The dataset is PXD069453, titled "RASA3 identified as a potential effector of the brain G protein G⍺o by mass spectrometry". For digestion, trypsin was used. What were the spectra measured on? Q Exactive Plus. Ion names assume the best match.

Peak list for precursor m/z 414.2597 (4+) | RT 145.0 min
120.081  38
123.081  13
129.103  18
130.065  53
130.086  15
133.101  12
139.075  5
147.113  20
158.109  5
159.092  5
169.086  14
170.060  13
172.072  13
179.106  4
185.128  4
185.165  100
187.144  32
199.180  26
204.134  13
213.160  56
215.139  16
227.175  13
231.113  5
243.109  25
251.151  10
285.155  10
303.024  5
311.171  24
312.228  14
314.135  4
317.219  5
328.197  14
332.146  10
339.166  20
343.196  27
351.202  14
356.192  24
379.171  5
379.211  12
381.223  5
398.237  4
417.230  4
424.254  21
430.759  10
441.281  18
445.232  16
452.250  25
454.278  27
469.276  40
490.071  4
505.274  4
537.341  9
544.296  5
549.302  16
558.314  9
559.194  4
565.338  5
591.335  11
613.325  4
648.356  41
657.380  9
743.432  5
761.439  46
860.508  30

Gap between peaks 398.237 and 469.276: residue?
The peaks are 71.039 apart, matching alanine (A) with residue mass 71.037.

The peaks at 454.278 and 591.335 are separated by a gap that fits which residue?
Gap 137.057: histidine (H), residue mass 137.059.

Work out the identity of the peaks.
y1 (147.113), y2 (204.134), y3 (317.219), y4 (454.278), y5 (591.335), y6 (648.356), y7 (761.439), y7++ (381.223), y8 (860.508), y8++ (430.759), b2 (227.175), b4 (398.237), b5 (469.276), y1-H2O (129.103), y1-NH3 (130.086), b5-NH3 (452.250), b6-NH3 (565.338), a2 (199.180), a5 (441.281), internal-GNA (243.109), internal-LGN (285.155), internal-VIV (312.228), internal-GHH (332.146), internal-LGNA (356.192), internal-LGHH (445.232)

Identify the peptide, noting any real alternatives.
LLGNAIVIVLGHHLGK
Estimated confidence: very strong, 99%
Next best: none